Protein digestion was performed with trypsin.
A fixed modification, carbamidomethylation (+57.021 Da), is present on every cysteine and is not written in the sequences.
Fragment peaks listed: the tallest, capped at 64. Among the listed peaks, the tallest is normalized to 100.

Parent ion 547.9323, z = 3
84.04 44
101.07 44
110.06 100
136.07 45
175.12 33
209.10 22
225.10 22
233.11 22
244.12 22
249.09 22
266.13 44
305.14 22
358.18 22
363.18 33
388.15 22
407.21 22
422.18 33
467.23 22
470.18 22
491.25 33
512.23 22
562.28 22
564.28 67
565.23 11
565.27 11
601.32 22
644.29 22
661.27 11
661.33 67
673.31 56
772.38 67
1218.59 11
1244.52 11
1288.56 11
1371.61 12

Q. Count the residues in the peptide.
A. A total of 13 residues.

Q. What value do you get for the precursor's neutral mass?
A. The expression (m/z − 1.00728) × 3 evaluates to 1640.775 Da.

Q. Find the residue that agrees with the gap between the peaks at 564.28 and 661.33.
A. Observed difference: 97.05. Matching residue: proline (P). Residue mass: 97.05.

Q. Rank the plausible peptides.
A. QAPQHQYQPPYER
How sure: 0.99
Other candidates: -

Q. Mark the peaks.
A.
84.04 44 ?
101.07 44 ?
110.06 100 ?
136.07 45 ?
175.12 33 y1
209.10 22 ?
225.10 22 ?
233.11 22 ?
244.12 22 ?
249.09 22 ?
266.13 44 internal QH
305.14 22 ?
358.18 22 internal PPY
363.18 33 internal PQH
388.15 22 ?
407.21 22 b4-H2O
422.18 33 ?
467.23 22 y3
470.18 22 ?
491.25 33 ?
512.23 22 ?
562.28 22 b5
564.28 67 y4
565.23 11 ?
565.27 11 ?
601.32 22 ?
644.29 22 ?
661.27 11 ?
661.33 67 y5
673.31 56 ?
772.38 67 ?
1218.59 11 ?
1244.52 11 ?
1288.56 11 ?
1371.61 12 ?

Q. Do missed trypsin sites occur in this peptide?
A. Count: 0.

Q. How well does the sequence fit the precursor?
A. By calculation the m/z is 547.9305, which means an error of +3.4 ppm.

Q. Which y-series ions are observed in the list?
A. y1, y3, y4 and y5.

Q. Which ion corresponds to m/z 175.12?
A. m/z 175.12 is identified as y1, representing the last residue (R), charge 1+.